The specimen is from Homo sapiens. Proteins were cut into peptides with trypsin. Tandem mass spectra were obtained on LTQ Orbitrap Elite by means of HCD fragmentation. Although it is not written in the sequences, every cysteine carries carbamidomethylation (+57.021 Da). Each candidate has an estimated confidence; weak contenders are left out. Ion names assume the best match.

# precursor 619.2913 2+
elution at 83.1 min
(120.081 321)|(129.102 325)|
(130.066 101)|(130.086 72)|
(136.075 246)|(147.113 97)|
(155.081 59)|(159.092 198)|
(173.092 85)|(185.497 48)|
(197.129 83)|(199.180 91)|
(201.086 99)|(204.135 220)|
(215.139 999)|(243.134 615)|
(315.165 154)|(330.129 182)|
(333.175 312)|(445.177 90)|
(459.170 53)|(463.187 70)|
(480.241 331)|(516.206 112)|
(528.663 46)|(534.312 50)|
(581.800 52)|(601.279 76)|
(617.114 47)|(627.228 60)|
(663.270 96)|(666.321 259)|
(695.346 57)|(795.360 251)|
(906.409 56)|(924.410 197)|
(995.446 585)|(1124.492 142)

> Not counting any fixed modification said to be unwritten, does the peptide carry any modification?
Modifications to report: none.

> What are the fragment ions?
215.139 a2
243.134 b2
995.446 y8
480.241 y4
129.102 y1-H2O
120.081 F immonium
333.175 y3
666.321 y5
795.360 y6
204.135 y2
159.092 W immonium
924.410 y7
330.129 int(EAE)
315.165 y3-H2O
1124.492 y9
516.206 int(AEEW)
201.086 int(EA)
147.113 y1
173.092 int(EA-CO)
130.086 y1-NH3
906.409 y7-H2O
459.170 int(EAEE)

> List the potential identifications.
LEAEEWFEGK 99%

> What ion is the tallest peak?
m/z 215.139 is due to a2, that is, the first 2 residues (LE), charge 1+, minus CO.

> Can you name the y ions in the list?
y1, y2, y3, y4, y5, y6, y7, y8 and y9.

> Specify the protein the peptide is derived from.
Coronin-1C (CORO1C, Q9ULV4), residues 372 to 381.